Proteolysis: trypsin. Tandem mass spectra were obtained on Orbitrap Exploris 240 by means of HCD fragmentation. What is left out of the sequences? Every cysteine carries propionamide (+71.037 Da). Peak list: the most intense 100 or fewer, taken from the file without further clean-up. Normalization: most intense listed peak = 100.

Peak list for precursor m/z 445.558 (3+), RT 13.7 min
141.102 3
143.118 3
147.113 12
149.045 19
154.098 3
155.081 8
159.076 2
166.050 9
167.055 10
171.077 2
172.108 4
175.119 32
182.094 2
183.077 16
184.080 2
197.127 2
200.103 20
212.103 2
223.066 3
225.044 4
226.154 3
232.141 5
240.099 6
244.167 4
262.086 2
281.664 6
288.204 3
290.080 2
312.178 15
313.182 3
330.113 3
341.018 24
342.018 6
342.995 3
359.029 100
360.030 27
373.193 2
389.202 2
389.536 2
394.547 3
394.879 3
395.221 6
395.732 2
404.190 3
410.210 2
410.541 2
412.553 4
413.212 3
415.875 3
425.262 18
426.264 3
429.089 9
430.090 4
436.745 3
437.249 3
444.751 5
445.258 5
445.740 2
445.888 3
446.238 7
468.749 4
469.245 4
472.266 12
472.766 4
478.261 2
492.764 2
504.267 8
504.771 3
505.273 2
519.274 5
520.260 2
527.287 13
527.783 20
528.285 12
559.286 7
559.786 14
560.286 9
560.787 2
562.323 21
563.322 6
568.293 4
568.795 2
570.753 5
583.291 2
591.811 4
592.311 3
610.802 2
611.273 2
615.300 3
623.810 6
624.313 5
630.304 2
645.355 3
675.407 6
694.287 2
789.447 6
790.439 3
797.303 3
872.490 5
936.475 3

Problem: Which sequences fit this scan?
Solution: AQQAM[Oxidation]NLHLHR
Certainty: 0.90

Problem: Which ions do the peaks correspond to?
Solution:
175.12  y1
312.18  y2
425.26  y3
562.32  y4
281.66  y4^2
675.41  y5
789.45  y6
936.48  y7
468.75  y7^2
504.27  y8^2
568.29  y9^2
200.10  b2
872.49  y7-CH4SO
436.75  y7-CH4SO^2
472.27  y8-CH4SO^2
559.79  y9-NH3^2
623.81  y10-NH3^2
182.09  b2-H2O
183.08  b2-NH3
172.11  a2
184.08  b2-NH3 iso1
313.18  y2 iso1
426.26  y3 iso1
437.25  y7-CH4SO^2 iso1
472.77  y8-CH4SO^2 iso1
504.77  y8^2 iso1
505.27  y8^2 iso2
560.29  y9-NH3^2 iso1
560.79  y9-NH3^2 iso2
563.32  y4 iso1
568.80  y9^2 iso1
624.31  y10-NH3^2 iso1